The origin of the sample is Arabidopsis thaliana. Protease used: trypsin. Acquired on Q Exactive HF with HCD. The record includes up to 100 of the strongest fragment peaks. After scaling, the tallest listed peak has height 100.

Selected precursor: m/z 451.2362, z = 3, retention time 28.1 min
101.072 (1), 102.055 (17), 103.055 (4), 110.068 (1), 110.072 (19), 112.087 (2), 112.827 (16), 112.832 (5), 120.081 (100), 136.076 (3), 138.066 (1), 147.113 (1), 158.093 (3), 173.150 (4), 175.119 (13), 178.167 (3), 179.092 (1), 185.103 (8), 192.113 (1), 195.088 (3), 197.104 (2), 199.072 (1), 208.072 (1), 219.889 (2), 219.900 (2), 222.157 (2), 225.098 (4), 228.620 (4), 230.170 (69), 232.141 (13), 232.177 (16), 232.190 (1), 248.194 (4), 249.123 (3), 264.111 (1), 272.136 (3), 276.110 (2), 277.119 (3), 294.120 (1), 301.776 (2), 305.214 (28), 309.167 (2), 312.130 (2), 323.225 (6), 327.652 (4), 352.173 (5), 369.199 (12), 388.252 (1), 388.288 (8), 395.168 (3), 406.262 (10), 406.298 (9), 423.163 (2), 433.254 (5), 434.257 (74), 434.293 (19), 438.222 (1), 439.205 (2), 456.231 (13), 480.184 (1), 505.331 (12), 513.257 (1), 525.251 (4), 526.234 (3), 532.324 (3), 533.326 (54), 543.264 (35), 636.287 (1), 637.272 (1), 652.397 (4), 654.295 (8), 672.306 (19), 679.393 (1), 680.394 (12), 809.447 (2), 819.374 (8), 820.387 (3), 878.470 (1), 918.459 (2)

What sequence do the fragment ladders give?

The precursor has m/z 451.2362 and charge 3+, which gives a neutral mass of 1350.687 Da.

y series, read from the C-terminus, starting from water plus a proton (19.018):
y1 175.119: +156.101 = R
y2 232.141: +57.022 = G
y3 369.199: +137.058 = H
y4 456.231: +87.032 = S
y5 543.264: +87.033 = S
y6 672.306: +129.042 = E
y7 819.374: +147.068 = F
Spacing between the final y ion and MH+: 532.32 = possibly D + L/I, or E + V, or M + P, after taking off the terminal +304.21

The b ions, taken from the N-terminus, build up from a proton (1.007):
b1 434.257: +433.250 = E with the terminal +304.21
b2 533.326: +99.069 = V
b3 680.394: +147.068 = F

Spectrum assigned to (+304.21)-EVFESSHGR (calc. 1350.685 Da).

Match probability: 99%
Annotation:
- y1, 175.119
- y2, 232.141
- y3, 369.199
- y3^2, 185.103
- y4, 456.231
- y4^2, 228.620
- y5, 543.264
- y5^2, 272.136
- y6, 672.306
- y7, 819.374
- b1, 434.257
- b2, 533.326
- b3, 680.394
- y1-NH3, 158.093
- y3-NH3, 352.173
- y4-H2O, 438.222
- y4-NH3, 439.205
- y5-H2O, 525.251
- y5-NH3, 526.234
- y6-H2O, 654.295
- y6-H2O^2, 327.652
- a1, 406.262
- a2, 505.331
- a3, 652.397
- int(HG), 195.088
- int(SH-CO), 197.104
- int(SH), 225.098
- int(FE-CO), 249.123
- int(FE), 277.119
- int(SSH-H2O), 294.120
- int(SSH), 312.130
- imm E, 102.055
- imm H, 110.072
- imm R-NH3, 112.087
- imm F, 120.081
- intact tag, 305.214